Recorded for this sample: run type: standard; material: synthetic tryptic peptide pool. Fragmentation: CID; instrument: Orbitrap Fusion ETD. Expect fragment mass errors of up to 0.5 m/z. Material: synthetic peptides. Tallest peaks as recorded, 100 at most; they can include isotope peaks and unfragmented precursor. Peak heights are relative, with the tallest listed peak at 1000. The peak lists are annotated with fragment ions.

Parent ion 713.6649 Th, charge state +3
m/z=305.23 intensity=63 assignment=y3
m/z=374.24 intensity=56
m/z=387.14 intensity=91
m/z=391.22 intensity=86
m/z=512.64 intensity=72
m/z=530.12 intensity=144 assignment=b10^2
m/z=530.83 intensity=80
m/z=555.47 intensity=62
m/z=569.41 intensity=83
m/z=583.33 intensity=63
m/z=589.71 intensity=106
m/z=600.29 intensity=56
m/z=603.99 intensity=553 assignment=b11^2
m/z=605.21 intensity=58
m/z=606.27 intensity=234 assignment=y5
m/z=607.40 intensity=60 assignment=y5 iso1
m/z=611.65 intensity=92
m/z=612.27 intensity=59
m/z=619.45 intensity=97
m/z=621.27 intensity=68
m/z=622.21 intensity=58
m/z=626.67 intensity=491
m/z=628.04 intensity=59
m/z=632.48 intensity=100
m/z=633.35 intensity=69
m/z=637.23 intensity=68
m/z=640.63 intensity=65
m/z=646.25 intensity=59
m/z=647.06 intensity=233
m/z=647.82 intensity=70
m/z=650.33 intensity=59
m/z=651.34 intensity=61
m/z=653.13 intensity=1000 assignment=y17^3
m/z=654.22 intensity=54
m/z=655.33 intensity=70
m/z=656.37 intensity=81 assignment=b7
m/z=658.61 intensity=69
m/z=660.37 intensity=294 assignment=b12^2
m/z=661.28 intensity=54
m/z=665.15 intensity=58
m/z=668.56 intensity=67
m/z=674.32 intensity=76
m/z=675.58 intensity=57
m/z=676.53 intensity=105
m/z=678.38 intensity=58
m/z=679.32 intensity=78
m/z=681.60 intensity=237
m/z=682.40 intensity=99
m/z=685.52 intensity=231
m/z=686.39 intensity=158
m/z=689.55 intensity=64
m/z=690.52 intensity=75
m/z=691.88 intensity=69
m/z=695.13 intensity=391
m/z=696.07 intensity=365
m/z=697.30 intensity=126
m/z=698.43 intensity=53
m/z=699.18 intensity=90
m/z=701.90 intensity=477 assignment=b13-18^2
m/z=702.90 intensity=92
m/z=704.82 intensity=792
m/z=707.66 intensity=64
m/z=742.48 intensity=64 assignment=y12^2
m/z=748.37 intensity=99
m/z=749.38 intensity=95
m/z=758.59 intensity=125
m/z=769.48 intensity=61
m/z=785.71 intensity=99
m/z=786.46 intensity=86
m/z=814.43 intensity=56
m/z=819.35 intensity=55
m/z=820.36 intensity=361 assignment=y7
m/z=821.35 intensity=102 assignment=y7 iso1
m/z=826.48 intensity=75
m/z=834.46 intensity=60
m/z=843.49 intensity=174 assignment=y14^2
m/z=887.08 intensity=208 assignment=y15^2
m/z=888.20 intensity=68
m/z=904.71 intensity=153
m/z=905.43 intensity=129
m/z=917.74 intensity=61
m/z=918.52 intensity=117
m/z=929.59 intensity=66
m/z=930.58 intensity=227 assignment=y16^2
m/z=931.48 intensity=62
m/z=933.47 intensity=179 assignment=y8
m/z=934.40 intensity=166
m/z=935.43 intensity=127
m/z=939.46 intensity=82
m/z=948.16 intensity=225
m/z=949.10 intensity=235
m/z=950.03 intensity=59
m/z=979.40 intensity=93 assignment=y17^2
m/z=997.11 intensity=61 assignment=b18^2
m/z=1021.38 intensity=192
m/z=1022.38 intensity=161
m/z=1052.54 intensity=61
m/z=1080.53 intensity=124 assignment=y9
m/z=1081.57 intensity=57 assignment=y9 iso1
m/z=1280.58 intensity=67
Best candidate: (pyro)-QAPSSDSHHEFLTLWDSAK (prob. 99%)
Modifications: cyclisation to pyroglutamate on the N-terminus
Formula: C95H135N25O32
Calculated mass: 2137.9705 Da
Precursor mass error: +1.1 ppm
Matched intensity: 34%
Bonds covered: 11 of 18
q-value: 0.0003
Order taken from the database: Q1-A2, D6-S7, H8-E10, T13-L14, W15-D16, S17-A18